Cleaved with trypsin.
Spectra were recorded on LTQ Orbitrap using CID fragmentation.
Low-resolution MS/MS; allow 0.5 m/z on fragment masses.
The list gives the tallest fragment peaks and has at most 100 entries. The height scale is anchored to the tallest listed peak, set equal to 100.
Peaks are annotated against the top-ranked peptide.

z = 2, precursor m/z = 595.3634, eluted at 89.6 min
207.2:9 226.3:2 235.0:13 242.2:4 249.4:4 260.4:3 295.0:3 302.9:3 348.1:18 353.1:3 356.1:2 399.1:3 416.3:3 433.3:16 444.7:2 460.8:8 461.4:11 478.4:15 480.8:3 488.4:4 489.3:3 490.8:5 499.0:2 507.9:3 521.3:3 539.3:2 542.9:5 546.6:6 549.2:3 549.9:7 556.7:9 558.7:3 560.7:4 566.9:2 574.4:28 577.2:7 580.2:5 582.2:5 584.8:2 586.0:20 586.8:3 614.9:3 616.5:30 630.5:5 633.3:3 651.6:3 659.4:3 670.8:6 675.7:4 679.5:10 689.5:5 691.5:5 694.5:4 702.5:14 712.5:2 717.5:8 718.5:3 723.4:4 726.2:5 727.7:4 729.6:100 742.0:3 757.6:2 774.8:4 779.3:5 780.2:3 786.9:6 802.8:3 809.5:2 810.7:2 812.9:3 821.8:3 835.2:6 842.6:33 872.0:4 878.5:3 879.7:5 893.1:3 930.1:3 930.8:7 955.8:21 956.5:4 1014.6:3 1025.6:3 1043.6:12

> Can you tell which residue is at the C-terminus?
Lysine [K].

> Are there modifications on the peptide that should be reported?
The answer is no.

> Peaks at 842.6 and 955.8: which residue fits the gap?
They sit 113.2 apart, and that matches leucine or isoleucine (L/I) (residue mass 113.1).

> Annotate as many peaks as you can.
260.4 y2+; 488.4 y4+; 616.5 y5+; 729.6 y6+; 842.6 y7+; 955.8 y8+; 478.4 y8++; 235.0 b2+; 348.1 b3+; 461.4 b4+; 574.4 b5+; 702.5 b6+; 1043.6 b9+; 712.5 y6-NH3+; 207.2 a2+; 433.3 a4+

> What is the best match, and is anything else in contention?
YALLLQDLLK (0.99)